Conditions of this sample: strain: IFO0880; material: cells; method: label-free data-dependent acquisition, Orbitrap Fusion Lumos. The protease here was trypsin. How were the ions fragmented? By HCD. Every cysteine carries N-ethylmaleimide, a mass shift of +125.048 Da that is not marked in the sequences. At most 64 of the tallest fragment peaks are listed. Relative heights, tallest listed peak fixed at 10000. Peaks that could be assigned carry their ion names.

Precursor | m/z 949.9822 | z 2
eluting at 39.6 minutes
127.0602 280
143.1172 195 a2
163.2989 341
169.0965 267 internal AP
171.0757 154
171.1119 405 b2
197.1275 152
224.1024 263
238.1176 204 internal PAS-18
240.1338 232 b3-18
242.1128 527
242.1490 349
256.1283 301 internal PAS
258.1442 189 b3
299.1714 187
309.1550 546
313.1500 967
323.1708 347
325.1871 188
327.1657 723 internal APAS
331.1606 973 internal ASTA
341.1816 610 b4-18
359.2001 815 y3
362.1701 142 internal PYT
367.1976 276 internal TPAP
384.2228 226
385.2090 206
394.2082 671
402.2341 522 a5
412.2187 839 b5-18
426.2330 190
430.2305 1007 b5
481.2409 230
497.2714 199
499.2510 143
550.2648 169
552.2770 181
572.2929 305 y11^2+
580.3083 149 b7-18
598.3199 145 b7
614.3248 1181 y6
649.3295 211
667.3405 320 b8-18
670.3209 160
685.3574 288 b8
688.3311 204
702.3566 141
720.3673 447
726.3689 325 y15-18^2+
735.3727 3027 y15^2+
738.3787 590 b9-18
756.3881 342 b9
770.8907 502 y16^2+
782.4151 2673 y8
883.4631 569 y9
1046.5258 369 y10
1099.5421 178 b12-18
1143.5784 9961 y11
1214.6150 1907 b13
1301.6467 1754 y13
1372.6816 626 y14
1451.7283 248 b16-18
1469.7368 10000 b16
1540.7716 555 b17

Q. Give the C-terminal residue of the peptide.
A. The residue is arginine (R).

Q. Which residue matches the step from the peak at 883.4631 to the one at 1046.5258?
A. Observed 163.0627, residue mass 163.0633, matched to tyrosine (Y).

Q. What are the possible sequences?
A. VASTAPASAPYTPAPSAPSR
Assignment confidence: 0.99
Runners-up: none

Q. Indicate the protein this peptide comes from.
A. Protein transport protein sec16 (FGENESH: predicted gene_6.397, A0A0K3CCZ0, Rhodotorula toruloides), residues 750 to 769; it is shared, with other genes numbering 1.

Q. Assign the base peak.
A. The annotation at m/z 1469.7368 is b16, which stands for the first 16 residues (VASTAPASAPYTPAPS), charge 1+.

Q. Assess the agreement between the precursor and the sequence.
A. Expected m/z 949.9840; deviation -1.9 ppm.